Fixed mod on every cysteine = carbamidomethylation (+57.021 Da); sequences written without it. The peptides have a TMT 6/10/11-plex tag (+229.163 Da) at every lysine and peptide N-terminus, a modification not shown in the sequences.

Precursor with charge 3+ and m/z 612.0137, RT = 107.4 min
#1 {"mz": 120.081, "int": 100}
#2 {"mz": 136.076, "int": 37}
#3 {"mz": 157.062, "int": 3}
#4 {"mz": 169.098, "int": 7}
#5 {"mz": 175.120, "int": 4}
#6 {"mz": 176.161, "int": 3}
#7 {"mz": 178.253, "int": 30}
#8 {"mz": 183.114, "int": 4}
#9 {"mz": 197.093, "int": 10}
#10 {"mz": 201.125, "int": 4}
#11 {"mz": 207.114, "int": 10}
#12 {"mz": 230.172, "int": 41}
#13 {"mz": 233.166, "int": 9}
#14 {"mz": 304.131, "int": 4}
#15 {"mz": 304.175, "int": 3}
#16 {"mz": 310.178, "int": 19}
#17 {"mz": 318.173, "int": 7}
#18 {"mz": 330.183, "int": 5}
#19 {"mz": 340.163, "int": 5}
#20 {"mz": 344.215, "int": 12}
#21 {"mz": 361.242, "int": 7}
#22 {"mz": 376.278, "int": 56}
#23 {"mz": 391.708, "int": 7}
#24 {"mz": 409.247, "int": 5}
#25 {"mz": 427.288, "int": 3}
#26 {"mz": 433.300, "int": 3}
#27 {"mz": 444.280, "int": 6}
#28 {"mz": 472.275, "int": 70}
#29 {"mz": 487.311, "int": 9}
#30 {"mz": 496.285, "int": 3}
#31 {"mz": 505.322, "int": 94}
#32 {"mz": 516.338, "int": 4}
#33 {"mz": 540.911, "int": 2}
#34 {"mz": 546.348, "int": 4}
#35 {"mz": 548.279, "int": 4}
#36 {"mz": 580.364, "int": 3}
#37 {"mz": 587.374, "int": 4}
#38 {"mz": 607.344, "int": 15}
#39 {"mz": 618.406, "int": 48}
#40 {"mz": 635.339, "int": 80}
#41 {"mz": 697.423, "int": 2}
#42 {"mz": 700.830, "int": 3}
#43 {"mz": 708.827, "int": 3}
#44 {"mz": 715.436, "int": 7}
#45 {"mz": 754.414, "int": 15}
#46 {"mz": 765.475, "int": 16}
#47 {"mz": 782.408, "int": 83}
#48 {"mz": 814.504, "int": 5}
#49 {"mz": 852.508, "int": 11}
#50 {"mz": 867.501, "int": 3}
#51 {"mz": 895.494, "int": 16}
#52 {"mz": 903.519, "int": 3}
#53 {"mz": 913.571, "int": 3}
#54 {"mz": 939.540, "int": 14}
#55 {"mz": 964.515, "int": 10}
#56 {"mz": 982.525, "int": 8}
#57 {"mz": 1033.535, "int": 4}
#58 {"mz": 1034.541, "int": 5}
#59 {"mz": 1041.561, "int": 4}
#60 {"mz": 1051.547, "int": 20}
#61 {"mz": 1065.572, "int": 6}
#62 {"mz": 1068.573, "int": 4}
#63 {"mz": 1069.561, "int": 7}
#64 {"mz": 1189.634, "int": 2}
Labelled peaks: y1 (376.28); y2 (505.32); y3 (618.41); y4 (765.48); y5 (852.51); y6 (939.54); b1 (344.22); b2 (472.28); b3 (635.34); b4 (782.41); b5 (895.49); b6 (982.53); b7 (1069.56); y2-H2O (487.31); b6-H2O (964.52); b7-H2O (1051.55); a2 (444.28); a3 (607.34); a4 (754.41); a5 (867.50); a7 (1041.56); int. IS-H2O (183.11); int. IS (201.13); imm F (120.08); imm Y (136.08); tag ion (230.17)
Best match: NQYFISSFIEK (secure)
Modified residues: only the fixed ones; Intensity explained: 78%; Protein: Uncharacterized protein (Dhaf_0629, B8FV49); Position in protein: 62-72; Organism: Desulfitobacterium hafniense; Precursor neutral mass: 1833.019 Da

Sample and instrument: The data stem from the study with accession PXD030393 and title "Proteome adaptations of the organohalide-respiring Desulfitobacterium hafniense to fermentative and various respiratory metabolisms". Source organism: Desulfitobacterium hafniense DCB-2. The sample: strain: DCB-2; material: cells; extract: OFF-Gel peptide fraction; fraction: 07. Proteins were digested with trypsin. Fragmentation was carried out by HCD, with Orbitrap Fusion Lumos as the instrument.